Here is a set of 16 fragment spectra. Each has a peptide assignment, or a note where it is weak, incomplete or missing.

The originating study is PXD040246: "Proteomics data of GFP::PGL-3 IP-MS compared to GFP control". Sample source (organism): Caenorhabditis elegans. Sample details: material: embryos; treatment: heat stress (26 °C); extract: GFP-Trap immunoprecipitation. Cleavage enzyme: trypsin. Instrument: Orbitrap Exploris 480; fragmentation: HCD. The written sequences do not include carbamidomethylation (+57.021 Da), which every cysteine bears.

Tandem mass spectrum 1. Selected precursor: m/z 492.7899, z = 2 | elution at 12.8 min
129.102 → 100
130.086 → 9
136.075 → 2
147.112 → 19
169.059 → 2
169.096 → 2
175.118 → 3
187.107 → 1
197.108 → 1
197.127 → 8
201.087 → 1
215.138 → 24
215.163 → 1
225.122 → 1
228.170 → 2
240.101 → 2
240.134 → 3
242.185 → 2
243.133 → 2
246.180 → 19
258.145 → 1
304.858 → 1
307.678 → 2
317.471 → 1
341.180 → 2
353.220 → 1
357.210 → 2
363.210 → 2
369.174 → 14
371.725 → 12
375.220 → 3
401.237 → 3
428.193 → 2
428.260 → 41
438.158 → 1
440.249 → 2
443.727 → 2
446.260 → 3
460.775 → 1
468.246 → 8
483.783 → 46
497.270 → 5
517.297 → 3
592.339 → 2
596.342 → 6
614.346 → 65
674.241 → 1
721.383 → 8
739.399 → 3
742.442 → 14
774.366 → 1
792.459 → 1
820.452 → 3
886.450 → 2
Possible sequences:
1) EIKPAAEVK, probability 0.99
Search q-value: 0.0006
From protein: Nuclear Pore complex Protein (npp-9, Q86G90)
Fragment ions: 129.10 y1-H2O; 130.09 y1-NH3; 147.11 y1; 169.10 internal-PA; 201.09 internal-AE; 215.14 a2; 225.12 b2-H2O; 228.17 y2-H2O; 240.13 internal-PAA; 242.19 internal-IK; 243.13 b2; 246.18 y2; 307.68 y6++; 353.22 b3-H2O; 357.21 y3-H2O; 363.21 y7-NH3++; 369.17 internal-PAAE; 371.73 y7++; 375.22 y3; 446.26 y4; 468.25 internal-PAAEV; 483.78 prec-H2O++; 517.30 y5; 592.34 b6-H2O; 596.34 y6-H2O; 614.35 y6; 721.38 b7-H2O; 739.40 b7; 742.44 y7; 820.45 b8-H2O

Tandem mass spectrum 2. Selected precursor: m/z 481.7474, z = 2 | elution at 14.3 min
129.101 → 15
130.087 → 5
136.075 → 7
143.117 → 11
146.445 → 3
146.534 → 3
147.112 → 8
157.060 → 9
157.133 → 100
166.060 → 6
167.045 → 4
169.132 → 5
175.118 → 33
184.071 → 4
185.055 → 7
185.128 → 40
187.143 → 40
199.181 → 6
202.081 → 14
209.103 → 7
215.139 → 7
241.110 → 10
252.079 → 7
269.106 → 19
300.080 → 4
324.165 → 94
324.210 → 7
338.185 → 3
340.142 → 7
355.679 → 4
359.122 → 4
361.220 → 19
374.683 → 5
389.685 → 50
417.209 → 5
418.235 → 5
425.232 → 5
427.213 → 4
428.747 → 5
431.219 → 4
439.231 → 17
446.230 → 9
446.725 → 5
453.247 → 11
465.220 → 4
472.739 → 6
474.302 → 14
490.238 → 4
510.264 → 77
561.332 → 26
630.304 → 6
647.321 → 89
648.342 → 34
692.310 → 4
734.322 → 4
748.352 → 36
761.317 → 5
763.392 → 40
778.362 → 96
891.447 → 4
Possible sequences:
1) AIMHATYR, probability 0.99
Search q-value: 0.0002
From protein: Proteasome subunit pbs-5 (pbs-5, Q9XUV0)
Fragment ions: 136.08 imm. Y; 157.13 a2; 175.12 y1; 185.13 b2; 209.10 internal-HA; 241.11 internal-MH-CO; 269.11 internal-MH; 324.17 y5++; 340.14 internal-MHA; 389.69 y6++; 439.23 y3; 446.23 y7++; 472.74 prec-H2O++; 510.26 y4; 647.32 y5; 778.36 y6; 891.45 y7

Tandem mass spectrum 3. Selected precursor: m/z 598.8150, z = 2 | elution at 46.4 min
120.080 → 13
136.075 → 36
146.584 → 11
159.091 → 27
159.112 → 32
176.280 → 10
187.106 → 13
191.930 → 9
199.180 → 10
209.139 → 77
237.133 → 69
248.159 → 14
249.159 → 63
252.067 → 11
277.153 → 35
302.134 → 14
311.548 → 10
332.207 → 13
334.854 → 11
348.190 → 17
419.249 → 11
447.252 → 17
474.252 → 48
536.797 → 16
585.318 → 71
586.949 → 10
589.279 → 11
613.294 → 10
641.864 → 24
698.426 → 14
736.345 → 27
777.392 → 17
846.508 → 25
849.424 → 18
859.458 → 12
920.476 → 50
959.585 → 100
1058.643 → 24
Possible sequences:
1) LYALFDPETK, probability 0.99
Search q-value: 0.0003
From protein: NAD-dependent epimerase/dehydratase domain-containing protein (CELE_F13D11.4, Q19391)
Fragment ions: 120.08 imm. F; 136.08 imm. Y; 248.16 y2; 249.16 a2; 277.15 b2; 348.19 b3; 474.25 y4; 589.28 y5; 736.35 y6; 849.42 y7; 920.48 y8

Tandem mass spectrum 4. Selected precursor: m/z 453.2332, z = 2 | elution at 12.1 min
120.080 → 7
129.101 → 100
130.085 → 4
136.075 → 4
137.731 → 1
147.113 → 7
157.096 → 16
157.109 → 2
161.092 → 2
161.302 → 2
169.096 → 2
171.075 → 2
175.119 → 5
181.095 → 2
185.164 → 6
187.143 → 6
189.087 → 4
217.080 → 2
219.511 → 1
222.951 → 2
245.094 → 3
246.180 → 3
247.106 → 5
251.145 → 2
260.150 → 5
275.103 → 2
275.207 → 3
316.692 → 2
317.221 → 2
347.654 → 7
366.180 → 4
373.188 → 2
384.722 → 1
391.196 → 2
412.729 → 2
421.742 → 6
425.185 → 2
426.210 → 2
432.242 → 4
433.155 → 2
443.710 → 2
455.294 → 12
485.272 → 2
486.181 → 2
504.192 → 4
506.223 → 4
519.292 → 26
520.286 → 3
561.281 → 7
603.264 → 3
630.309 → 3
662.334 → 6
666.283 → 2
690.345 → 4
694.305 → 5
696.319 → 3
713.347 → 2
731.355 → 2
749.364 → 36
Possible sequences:
1) GVSTEDAVK, probability 0.99
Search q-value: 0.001
From protein: Translocation protein SEC62 (sec-62, Q18093)
Fragment ions: 129.10 a2; 130.09 y1-NH3; 147.11 y1; 157.10 b2; 161.09 internal-ST-CO; 171.08 internal-ST-H2O; 189.09 internal-ST; 246.18 y2; 317.22 y3; 366.18 y7-H2O++; 432.24 y4; 433.16 internal-STED; 561.28 y5; 662.33 y6; 731.36 y7-H2O; 749.36 y7

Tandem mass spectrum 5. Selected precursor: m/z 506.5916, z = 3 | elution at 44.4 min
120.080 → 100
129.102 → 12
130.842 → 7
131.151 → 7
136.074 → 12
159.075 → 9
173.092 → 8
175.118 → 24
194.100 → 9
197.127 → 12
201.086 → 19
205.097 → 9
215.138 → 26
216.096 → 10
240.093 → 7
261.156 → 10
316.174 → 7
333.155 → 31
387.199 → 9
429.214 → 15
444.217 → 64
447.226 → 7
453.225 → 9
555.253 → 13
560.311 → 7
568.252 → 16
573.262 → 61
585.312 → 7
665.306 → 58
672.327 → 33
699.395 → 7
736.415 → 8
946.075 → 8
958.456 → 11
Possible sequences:
1) ELFGIASQVEGPDR, probability 0.99
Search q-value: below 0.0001
From protein: Raf homolog serine/threonine-protein kinase (lin-45, Q07292)
Fragment ions: 120.08 imm. F; 159.08 internal-AS; 175.12 y1; 194.10 y3++; 205.10 internal-FG; 215.14 a2; 216.10 internal-SQ; 261.16 internal-LF; 387.20 y3; 429.21 b4-H2O; 444.22 y4; 447.23 b4; 555.25 y5-H2O; 560.31 b5; 573.26 y5; 672.33 y6; 958.46 y9

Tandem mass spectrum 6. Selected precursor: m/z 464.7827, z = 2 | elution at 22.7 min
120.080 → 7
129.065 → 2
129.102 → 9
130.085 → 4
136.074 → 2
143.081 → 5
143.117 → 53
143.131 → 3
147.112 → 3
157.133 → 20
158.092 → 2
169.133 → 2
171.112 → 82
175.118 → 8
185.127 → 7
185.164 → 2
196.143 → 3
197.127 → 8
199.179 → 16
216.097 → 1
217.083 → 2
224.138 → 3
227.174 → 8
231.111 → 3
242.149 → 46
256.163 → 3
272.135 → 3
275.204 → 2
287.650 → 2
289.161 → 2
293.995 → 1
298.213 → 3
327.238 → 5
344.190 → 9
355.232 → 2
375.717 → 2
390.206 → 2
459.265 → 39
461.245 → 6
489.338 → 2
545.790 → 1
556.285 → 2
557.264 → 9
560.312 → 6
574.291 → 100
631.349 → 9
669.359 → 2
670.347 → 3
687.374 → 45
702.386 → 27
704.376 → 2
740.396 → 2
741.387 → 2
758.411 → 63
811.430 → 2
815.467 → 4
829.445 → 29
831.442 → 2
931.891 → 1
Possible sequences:
1) LLAAVAQSR, probability 0.90
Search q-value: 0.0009
From protein: Transgelin (cpn-2, O44788)
Fragment ions: 158.09 y1-NH3; 175.12 y1; 199.18 a2; 227.17 b2; 298.21 b3; 390.21 y3; 461.25 y4; 560.31 y5; 631.35 y6; 702.39 y7; 815.47 y8

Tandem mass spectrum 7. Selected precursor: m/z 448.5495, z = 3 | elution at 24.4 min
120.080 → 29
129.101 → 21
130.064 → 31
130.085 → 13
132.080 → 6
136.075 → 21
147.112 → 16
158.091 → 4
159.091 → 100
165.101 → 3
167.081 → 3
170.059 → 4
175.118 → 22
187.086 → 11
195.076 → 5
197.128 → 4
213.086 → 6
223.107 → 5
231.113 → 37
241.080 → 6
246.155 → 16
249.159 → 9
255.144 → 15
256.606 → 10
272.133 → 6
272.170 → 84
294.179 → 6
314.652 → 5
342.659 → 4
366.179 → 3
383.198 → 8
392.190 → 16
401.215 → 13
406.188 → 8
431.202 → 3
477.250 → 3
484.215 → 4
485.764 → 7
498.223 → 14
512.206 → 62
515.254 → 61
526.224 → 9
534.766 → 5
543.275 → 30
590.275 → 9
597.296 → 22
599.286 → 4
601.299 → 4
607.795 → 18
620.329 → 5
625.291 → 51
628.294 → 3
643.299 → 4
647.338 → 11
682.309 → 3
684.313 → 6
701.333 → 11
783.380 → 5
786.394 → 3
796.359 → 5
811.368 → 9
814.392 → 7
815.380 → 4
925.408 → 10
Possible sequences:
1) EEDRLWNEPR, probability 0.99
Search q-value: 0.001
From protein: Ubiquitin carboxyl-terminal hydrolase 47 (CELE_T05H10.1, Q22240)
Fragment ions: 158.09 y1-NH3; 159.09 imm. W; 175.12 y1; 241.08 b2-H2O; 255.14 y2-NH3; 256.61 b4-H2O++; 272.13 internal-DR; 272.17 y2; 342.66 y5-NH3++; 383.20 y3-H2O; 401.22 y3; 406.19 b6-H2O++; 477.25 y7-NH3++; 485.76 y7++; 498.22 y4-NH3; 512.21 b4-H2O; 515.25 y4; 534.77 y8-NH3++; 543.28 y8++; 599.29 y9-NH3++; 607.80 y9++; 625.29 b5-H2O; 643.30 b5; 684.31 y5-NH3; 701.33 y5; 811.37 b6-H2O; 925.41 b7-H2O

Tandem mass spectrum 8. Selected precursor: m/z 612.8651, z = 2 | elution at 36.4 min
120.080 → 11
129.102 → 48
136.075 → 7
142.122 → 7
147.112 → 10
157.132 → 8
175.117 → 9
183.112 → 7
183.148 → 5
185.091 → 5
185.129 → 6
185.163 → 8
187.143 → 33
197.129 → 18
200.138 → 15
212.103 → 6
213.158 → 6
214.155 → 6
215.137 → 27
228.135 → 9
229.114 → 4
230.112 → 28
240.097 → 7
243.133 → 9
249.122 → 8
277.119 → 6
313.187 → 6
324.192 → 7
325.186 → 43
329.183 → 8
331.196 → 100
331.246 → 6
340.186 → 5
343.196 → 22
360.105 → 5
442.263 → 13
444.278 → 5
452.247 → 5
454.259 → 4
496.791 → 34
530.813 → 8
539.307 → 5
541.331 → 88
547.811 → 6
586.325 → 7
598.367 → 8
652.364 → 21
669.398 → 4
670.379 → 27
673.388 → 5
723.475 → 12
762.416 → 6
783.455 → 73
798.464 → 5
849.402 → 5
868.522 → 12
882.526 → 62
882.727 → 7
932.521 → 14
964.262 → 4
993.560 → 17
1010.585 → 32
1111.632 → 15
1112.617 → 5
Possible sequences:
1) ITQVLEPLPSK, probability 0.99
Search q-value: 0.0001
From protein: Dolichyl-diphosphooligosaccharide--protein glycosyltransferase subunit 1 (ribo-1, Q9GZH4)
Fragment ions: 129.10 y1-H2O; 147.11 y1; 185.09 internal-PS; 185.16 internal-VL-CO; 187.14 a2; 197.13 b2-H2O; 200.14 internal-QV-CO; 212.10 internal-TQ-H2O; 213.16 internal-VL; 215.14 b2; 228.14 internal-QV; 230.11 internal-TQ; 243.13 internal-LE; 313.19 y3-H2O; 325.19 b3-H2O; 329.18 internal-TQV; 331.20 y3; 340.19 internal-LEP; 343.20 b3; 442.26 b4; 444.28 y4; 496.79 y9-H2O++; 541.33 y5; 547.81 y10-NH3++; 652.36 y6-H2O; 670.38 y6; 783.46 y7; 882.53 y8; 993.56 y9-NH3; 1010.59 y9; 1111.63 y10

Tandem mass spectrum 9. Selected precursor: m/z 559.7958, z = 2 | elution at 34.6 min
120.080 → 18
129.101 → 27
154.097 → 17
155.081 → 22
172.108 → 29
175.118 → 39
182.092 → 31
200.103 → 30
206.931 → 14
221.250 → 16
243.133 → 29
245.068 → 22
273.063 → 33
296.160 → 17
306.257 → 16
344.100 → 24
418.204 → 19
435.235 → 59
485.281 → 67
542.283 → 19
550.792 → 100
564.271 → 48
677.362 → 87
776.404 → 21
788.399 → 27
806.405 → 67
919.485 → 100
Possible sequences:
1) QALELEPYR, probability 0.99
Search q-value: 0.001
From protein: Transmembrane protein (CELE_R05G9.3, Q966H1)
Fragment ions: 172.11 a2; 175.12 y1; 182.09 b2-H2O; 200.10 b2; 243.13 internal-LE; 296.16 b3-NH3; 418.20 y3-NH3; 435.24 y3; 550.79 prec-H2O++; 564.27 y4; 677.36 y5; 788.40 y6-H2O; 806.41 y6; 919.49 y7

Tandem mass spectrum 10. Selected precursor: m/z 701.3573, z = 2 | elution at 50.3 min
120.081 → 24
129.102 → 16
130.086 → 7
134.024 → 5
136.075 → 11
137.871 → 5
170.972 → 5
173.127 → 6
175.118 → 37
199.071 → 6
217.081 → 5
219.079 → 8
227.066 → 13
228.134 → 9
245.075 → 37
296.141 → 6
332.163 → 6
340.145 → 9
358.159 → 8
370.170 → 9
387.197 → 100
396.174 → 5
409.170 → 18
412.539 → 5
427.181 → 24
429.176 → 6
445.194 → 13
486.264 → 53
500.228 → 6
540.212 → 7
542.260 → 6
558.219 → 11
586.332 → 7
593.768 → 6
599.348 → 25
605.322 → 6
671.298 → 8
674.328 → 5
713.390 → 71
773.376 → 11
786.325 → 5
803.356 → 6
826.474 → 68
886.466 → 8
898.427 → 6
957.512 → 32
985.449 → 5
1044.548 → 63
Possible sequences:
1) EDLSMLNIVPDR, probability 0.99
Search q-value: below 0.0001
From protein: glutamate--tRNA ligase (ears-1, Q23315)
Fragment ions: 175.12 y1; 217.08 a2; 219.08 internal-SM; 227.07 b2-H2O; 228.13 internal-LN; 245.08 b2; 332.16 internal-LSM; 340.15 b3-H2O; 358.16 b3; 370.17 y3-NH3; 387.20 y3; 427.18 b4-H2O; 445.19 b4; 486.26 y4; 558.22 b5-H2O; 599.35 y5; 671.30 b6-H2O; 713.39 y6; 786.33 b7-NH3; 803.36 b7; 826.47 y7; 898.43 b8-H2O; 957.51 y8; 1044.55 y9

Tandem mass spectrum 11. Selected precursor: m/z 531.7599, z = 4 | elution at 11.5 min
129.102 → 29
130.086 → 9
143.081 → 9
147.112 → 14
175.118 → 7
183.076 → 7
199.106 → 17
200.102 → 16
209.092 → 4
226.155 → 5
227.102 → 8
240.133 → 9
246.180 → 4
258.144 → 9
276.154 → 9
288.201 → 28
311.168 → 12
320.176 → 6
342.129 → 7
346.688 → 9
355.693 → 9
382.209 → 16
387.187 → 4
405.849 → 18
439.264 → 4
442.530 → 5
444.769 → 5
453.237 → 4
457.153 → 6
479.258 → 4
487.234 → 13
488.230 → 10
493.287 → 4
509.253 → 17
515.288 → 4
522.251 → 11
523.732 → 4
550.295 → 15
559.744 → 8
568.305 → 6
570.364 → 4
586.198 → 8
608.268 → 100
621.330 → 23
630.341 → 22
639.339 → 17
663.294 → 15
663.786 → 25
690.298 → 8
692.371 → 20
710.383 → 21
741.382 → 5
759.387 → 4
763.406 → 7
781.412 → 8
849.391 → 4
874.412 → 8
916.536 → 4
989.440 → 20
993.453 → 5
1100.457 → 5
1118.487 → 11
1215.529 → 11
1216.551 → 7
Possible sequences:
1) EAKPAAAAAQPEDDEPKEEK, probability 0.99
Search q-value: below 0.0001
From protein: Probable elongation factor 1-gamma (eef-1G, P54412)
Fragment ions: 129.10 y1-H2O; 130.09 y1-NH3; 143.08 internal-AA; 147.11 y1; 183.08 b2-H2O; 199.11 internal-PE-CO; 200.10 internal-AQ; 209.09 internal-PE-H2O; 226.16 internal-KP; 227.10 internal-PE; 240.13 b5-H2O++; 258.14 y2-H2O; 276.15 y2; 311.17 b3-H2O; 320.18 b7++; 342.13 internal-PED; 346.69 b8-H2O++; 355.69 b8++; 382.21 b9-H2O++; 387.19 y3-H2O; 405.85 y10+++; 457.15 internal-PEDD; 479.26 b5-H2O; 515.29 y4-H2O; 550.30 b6-H2O; 559.74 y9++; 568.31 b6; 586.20 internal-PEDDE; 608.27 y10++; 621.33 b7-H2O; 630.34 y5; 639.34 b7; 663.29 y11-H2O++; 663.79 y11-NH3++; 692.37 b8-H2O; 710.38 b8; 741.38 y6-H2O; 759.39 y6; 763.41 b9-H2O; 781.41 b9; 874.41 y7; 989.44 y8; 1100.46 y9-H2O; 1118.49 y9; 1215.53 y10

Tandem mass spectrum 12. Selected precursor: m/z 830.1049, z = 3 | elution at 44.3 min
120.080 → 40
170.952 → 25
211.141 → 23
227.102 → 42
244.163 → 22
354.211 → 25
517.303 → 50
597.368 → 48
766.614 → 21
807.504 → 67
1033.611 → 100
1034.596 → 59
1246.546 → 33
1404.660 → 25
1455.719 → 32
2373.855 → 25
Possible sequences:
1) ENNKPALTDDFPLPEPLPQKPK, probability 0.60
Fragment ions: 120.08 imm. F; 227.10 internal-PE; 244.16 y2; 354.21 internal-PQK; 517.30 y9++; 597.37 y5; 807.50 y7; 1033.61 y9; 1455.72 b13

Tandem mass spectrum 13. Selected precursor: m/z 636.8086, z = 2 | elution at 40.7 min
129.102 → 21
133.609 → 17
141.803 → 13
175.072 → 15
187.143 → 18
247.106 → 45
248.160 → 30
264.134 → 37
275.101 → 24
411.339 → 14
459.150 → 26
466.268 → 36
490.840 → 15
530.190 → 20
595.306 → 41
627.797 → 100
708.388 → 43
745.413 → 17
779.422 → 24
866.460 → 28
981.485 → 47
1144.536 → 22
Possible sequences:
1) QYDSALEAFTK, probability 0.99
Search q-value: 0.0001
From protein: Mitochondrial import receptor subunit tomm-70 (tomm-70, Q02335)
Fragment ions: 129.10 y1-H2O; 248.16 y2; 264.13 a2; 275.10 b2-NH3; 466.27 y4; 595.31 y5; 627.80 prec-H2O++; 708.39 y6; 779.42 y7; 866.46 y8; 981.49 y9; 1144.54 y10

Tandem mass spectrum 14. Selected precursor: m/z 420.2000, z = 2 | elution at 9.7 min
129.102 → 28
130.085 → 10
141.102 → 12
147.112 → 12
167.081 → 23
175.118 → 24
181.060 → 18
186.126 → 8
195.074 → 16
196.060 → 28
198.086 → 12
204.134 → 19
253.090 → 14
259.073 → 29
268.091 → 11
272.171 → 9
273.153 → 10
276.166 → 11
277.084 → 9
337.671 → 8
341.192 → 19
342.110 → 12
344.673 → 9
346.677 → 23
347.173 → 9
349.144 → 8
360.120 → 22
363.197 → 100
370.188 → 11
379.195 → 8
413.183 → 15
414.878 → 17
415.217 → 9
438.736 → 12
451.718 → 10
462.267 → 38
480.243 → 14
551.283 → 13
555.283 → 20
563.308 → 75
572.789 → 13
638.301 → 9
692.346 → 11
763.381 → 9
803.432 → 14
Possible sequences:
1) EM(ox)TVSTR, probability 0.99
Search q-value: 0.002
From protein: Ubiquitin carboxyl-terminal hydrolase (usp-4, V6CJY2)
Fragment ions: 175.12 y1; 259.07 b2-H2O; 273.15 y5-H2O++; 276.17 y2; 277.08 b2; 360.12 b3-H2O; 363.20 y3; 462.27 y4; 563.31 y5

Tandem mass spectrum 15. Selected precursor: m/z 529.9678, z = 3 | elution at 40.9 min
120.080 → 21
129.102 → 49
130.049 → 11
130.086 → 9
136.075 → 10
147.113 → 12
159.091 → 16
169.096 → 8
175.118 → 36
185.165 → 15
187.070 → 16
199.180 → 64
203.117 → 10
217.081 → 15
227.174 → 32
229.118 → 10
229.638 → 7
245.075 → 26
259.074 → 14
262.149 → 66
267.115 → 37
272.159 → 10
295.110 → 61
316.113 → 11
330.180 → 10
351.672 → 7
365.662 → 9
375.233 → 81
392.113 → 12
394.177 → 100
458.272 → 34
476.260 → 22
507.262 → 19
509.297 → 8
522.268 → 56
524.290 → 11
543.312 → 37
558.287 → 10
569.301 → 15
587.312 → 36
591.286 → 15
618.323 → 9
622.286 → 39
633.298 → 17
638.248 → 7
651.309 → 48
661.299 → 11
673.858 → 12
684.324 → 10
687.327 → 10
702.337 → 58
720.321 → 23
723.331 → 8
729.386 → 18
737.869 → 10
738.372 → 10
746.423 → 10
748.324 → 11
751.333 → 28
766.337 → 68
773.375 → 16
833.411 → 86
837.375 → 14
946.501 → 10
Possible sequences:
1) KLFNDKIWPAIDK, probability 0.90
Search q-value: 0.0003
From protein: Protein phosphatase fem-2 (fem-2, P49594)
Fragment ions: 120.08 imm. F; 129.10 y1-H2O; 130.09 y1-NH3; 147.11 y1; 159.09 imm. W; 272.16 y5++; 524.29 prec-NH3+++; 543.31 y5; 618.32 b5; 673.86 y11++; 729.39 y6; 746.42 b6

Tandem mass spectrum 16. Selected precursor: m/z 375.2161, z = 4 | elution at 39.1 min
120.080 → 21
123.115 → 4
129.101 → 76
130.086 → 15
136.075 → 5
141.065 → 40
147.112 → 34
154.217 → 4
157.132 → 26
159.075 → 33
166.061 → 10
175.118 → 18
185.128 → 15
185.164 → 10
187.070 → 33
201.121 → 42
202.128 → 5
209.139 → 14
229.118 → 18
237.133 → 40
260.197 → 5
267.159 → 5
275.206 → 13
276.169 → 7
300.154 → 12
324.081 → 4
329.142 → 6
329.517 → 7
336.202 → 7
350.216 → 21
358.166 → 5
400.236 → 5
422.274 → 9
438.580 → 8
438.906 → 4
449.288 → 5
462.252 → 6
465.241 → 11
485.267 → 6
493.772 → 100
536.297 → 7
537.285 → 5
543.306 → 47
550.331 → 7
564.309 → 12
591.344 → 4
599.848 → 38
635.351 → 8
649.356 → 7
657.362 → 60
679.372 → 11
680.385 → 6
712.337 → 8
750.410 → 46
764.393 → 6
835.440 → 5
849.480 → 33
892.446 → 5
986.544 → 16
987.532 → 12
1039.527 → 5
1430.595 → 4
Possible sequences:
1) IADLVHVAEQFKK, probability 0.99
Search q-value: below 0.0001
From protein: Nuclear pore protein (npp-13, Q9BKT9)
Fragment ions: 120.08 imm. F; 129.10 y1-H2O; 130.09 y1-NH3; 147.11 y1; 157.13 a2; 159.08 internal-AD-CO; 185.13 b2; 187.07 internal-AD; 201.12 internal-DL-CO; 209.14 internal-VH-CO; 229.12 internal-DL; 237.13 internal-VH; 267.16 y4-NH3++; 275.21 y2; 276.17 internal-FK; 300.15 b3; 329.14 internal-AEQ; 329.52 y8+++; 336.20 internal-VHV; 350.22 internal-LVH; 400.24 y10+++; 422.27 y3; 438.58 y11+++; 449.29 internal-LVHV; 462.25 y12+++; 465.24 internal-DLVH; 493.77 y8++; 543.31 y9++; 550.33 y4; 599.85 y10++; 657.36 y11++; 679.37 y5; 750.41 y6; 849.48 y7; 986.54 y8